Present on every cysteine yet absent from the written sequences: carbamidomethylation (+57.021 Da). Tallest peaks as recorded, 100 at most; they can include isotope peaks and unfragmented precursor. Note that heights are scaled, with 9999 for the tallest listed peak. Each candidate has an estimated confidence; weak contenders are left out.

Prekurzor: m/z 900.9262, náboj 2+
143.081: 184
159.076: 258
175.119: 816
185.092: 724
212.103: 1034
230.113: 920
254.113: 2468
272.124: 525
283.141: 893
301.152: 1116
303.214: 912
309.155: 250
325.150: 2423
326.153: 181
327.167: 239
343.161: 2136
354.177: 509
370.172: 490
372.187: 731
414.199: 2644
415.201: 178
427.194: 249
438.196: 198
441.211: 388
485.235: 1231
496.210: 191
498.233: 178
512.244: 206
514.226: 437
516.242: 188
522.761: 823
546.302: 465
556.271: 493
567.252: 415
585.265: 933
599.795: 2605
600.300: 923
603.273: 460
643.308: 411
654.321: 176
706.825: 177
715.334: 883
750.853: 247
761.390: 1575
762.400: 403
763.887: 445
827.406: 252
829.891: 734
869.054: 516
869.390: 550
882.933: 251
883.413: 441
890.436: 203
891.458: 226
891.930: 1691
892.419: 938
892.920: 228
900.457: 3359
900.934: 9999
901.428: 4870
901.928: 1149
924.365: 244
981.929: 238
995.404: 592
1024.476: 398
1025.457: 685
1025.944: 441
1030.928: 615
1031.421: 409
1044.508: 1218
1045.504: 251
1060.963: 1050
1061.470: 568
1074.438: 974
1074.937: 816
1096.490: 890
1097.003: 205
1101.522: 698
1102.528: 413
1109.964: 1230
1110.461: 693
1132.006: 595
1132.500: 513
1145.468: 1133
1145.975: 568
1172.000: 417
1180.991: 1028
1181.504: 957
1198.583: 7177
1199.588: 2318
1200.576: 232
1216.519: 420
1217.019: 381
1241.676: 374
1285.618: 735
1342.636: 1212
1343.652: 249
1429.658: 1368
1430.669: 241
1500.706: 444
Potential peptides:
1. AASAASGSPGPGEGSAGGEKR: confident
Elemental formula: C71H117N25O30
Calculated monoisotopic mass: 1799.8398 Da
Precursor mass error: -1.1 ppm
Backbone bonds with an ion: 14 of 20
Protein match: Transcription intermediary factor 1-beta (TRIM28, Q13263)
Taxon: Homo sapiens
Order not fixed by the main ion series: P11-G12, G14-A16, G17-E19
Fragment matches:
- 143.08: b2
- 159.08: internal-AS
- 175.12: y1
- 185.09: internal-SP
- 212.10: b3-H2O
- 230.11: b3
- 283.14: b4-H2O
- 301.15: b4
- 303.21: y2
- 309.16: internal-PGPG
- 354.18: b5-H2O
- 372.19: b5
- 438.20: internal-PGPGE
- 441.21: b6-H2O
- 498.23: b7-H2O
- 516.24: b7
- 522.76: y11++
- 546.30: y5
- 585.27: b8-H2O
- 599.80: y13++
- 600.30: y13++ M+1
- 603.27: b8
- 643.31: y14++
- 706.83: y16-NH3++
- 715.33: y16++
- 750.85: y17++
- 761.39: y8
- 762.40: y8 M+1
- 829.89: y19++
- 890.44: y9
- 891.93: precursor-H2O++
- 892.42: precursor-NH3++
- 892.92: precursor-NH3++ M+1
- 900.93: precursor++
- 901.43: precursor++ M+1
- 901.93: precursor++ M+2
- 1044.51: y11
- 1045.50: y11 M+1
- 1101.52: y12
- 1102.53: y12 M+1
- 1198.58: y13
- 1199.59: y13 M+1
- 1285.62: y14
- 1342.64: y15
- 1429.66: y16
- 1430.67: y16 M+1
- 1500.71: y17

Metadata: The origin of the sample is Homo sapiens. Fragmentation was carried out by HCD.